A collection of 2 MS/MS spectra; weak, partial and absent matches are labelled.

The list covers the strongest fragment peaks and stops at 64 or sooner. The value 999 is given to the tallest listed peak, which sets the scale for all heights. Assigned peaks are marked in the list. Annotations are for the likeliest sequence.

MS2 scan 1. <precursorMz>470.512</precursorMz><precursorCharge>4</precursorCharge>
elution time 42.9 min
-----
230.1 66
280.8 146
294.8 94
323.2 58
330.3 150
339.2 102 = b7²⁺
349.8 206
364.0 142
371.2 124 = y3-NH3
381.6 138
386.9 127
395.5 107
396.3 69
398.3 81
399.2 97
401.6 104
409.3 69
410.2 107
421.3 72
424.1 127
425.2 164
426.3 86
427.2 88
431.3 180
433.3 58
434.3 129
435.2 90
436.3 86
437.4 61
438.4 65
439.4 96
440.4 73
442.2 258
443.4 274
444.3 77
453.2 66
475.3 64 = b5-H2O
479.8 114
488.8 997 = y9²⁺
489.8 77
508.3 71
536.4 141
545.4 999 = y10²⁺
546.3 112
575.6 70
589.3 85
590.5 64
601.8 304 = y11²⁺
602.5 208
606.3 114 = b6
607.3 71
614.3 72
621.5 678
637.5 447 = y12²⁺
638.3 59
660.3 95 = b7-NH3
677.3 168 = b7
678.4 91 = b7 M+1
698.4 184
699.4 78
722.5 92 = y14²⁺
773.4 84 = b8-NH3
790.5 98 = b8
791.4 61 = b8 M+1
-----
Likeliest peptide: QAHVGIALLN[Deamidated]GTEEGLKK (0.85)
Elemental formula: C82H139N23O27 | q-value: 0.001 | Protein match: Endoplasmic reticulum transmembrane helix translocase (SPF1, P39986)

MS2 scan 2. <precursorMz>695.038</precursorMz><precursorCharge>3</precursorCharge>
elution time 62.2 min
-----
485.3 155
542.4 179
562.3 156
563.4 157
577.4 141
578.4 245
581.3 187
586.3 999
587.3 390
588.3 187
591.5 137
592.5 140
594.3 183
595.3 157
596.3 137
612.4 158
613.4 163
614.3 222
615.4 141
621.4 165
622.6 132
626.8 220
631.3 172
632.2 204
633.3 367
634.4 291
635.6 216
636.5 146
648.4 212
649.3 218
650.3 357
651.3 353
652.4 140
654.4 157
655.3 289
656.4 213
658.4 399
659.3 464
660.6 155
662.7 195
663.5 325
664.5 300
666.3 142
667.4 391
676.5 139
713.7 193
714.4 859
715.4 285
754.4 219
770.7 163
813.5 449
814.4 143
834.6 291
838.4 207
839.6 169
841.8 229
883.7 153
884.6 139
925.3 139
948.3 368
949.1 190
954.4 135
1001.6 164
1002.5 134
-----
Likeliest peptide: not identified

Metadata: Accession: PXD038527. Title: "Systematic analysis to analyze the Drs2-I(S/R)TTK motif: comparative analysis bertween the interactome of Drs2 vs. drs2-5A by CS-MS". Organism(s): Saccharomyces cerevisiae. Cryogenic lysis, DSSO crosslinking, GFP-Trap pull-down with stringent urea washes, on-bead reduction, alkylation and trypsin digestion, desalting; nanoLC C18 reversed-phase on LTQ-Orbitrap Velos Pro, positive mode, DDA top-20 CID. Sample details: material: cells; treatment: DSSO crosslinking 2.5 mM; extract: GFP-Trap pull-down. Proteins were digested with trypsin. Setup: LTQ Orbitrap Velos, CID. MS2 resolution: low (0.5 m/z tolerance).